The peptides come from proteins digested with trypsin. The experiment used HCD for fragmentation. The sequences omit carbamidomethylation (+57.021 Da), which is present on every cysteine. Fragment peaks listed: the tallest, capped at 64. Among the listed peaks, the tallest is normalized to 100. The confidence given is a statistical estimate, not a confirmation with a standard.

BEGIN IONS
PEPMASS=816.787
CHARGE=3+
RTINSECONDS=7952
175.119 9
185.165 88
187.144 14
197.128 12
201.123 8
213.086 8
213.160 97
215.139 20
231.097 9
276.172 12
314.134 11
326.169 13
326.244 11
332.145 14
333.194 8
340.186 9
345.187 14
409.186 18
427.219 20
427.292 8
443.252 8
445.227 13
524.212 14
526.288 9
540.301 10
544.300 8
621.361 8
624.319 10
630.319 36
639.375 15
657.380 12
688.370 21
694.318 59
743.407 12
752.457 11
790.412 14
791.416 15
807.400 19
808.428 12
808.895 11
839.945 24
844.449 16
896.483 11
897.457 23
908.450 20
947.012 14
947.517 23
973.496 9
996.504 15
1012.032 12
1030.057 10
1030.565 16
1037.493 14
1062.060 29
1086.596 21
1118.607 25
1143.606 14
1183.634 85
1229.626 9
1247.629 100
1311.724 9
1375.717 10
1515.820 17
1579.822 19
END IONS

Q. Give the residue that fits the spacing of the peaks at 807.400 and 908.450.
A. Spacing 101.050 -> threonine (T), residue mass 101.048.

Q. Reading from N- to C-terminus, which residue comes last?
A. That is arginine (R).

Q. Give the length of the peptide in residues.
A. The peptide is 22 residues long.

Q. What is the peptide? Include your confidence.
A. VLLTETLVGFKPLETLGLDM(+15.99)SR, 0.99

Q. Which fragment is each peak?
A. 175.119 = y1, 185.165 = a2, 187.144 = int(LT-28), 197.128 = int(LT-18), 213.086 = int(TE-18), 213.160 = b2, 215.139 = int(LT), 231.097 = int(TE), 276.172 = int(FK), 314.134 = int(TET-18), 326.244 = b3, 332.145 = int(TET), 333.194 = int(GFK), 340.186 = int(PLE), 345.187 = y3-64, 409.186 = y3, 427.292 = b4, 443.252 = int(ETLV), 445.227 = int(LTET), 524.212 = y4, 624.319 = y11^2, 630.319 = y6-64, 639.375 = b6-18, 657.380 = b6, 688.370 = y12^2, 694.318 = y6, 743.407 = y7-64, 752.457 = b7-18, 790.412 = y14^2, 807.400 = y7, 839.945 = y15^2, 844.449 = y8-64, 896.483 = y16^2, 908.450 = y8, 947.012 = y17^2, 947.517 = y17^2 M+1, 973.496 = y9-64, 1030.057 = y19-64^2, 1030.565 = y19-64^2 M+1, 1037.493 = y9, 1062.060 = y19^2, 1086.596 = y20-64^2, 1118.607 = y20^2, 1183.634 = y11-64, 1229.626 = y11-18, 1247.629 = y11, 1311.724 = y12-64, 1375.717 = y12, 1515.820 = y14-64, 1579.822 = y14

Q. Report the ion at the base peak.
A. m/z 1247.629 is labelled y11, which refers to the last 11 residues (PLETLGLDMSR), charge 1+.

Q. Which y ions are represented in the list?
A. y1, y3, y4, y6, y7, y8, y9, y11, y12, y14, y15, y16, y17, y19 and y20.

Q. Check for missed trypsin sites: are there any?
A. None present.